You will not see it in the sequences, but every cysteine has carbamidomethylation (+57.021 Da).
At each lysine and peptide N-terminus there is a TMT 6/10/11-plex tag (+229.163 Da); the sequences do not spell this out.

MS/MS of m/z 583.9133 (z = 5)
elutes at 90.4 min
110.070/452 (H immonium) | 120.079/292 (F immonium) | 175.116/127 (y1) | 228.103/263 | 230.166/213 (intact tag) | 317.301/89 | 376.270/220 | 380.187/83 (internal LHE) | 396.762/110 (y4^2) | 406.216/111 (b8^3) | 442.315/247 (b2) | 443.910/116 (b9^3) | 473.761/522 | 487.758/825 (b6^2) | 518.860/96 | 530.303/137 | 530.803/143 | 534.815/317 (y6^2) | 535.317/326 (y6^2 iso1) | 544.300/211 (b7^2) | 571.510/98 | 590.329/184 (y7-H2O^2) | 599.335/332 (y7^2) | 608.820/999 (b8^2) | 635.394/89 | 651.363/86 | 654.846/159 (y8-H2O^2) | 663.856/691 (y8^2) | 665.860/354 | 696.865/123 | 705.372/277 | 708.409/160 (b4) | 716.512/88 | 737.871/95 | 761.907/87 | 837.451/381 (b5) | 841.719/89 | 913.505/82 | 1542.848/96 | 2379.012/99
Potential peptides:
- VLHEEHIELLM[Oxidation]EEFEFLKR: 99%
Modifications: oxidation on M11
Molecular formula: C128[13C]8H213N29[15N]2O37S
Explained intensity: 67%
Bond coverage: 12 of 18
Protein match: Biliverdin reductase A (Blvra, Q9CY64)
Residues: 119-137

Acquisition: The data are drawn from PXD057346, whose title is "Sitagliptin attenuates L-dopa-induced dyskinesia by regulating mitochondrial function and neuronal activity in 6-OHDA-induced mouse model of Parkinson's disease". Source organism: Mus musculus. Conditions of this sample: run type: fraction series; material: striatum; mixed conditions: vehicle + L-dopa and sitagliptin + L-dopa; fraction: fraction 03. The enzyme used for digestion was trypsin. Instrument: Orbitrap Exploris 240; fragmentation: HCD.